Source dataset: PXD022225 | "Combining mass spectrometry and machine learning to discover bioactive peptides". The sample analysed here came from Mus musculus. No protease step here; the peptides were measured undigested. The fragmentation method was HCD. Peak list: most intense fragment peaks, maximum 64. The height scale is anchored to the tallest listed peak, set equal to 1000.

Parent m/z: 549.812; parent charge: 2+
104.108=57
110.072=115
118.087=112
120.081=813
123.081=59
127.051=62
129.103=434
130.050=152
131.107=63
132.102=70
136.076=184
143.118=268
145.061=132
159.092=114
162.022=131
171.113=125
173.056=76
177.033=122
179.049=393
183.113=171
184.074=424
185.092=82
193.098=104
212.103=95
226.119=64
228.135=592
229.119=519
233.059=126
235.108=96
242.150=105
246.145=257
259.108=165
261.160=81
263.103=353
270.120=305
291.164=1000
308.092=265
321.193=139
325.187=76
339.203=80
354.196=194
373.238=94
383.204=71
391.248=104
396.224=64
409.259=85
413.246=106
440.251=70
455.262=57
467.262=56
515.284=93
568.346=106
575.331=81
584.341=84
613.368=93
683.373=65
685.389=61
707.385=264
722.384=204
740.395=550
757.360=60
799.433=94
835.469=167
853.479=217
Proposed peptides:
- GDLKTPAGLQV - 99%
Calculated monoisotopic mass: 1097.6081 Da; Intensity explained: 30%; Bond coverage: 7 of 10; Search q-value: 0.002; Observed mass: 1097.609 Da
Labelled peaks:
  228.135 y2-H2O
  740.395 b8
  229.119 y2-NH3
  246.145 y2
  853.479 b9
  722.384 b8-H2O
  835.469 b9-H2O
  145.061 a2
  118.087 y1
  242.150 internal-AGL
  515.284 b5
  584.341 y6
  339.203 internal-PAGL
  173.056 b2
  683.373 b7
  226.119 internal-PAG
  396.224 b4-H2O
  685.389 y7
  467.262 internal-PAGLQ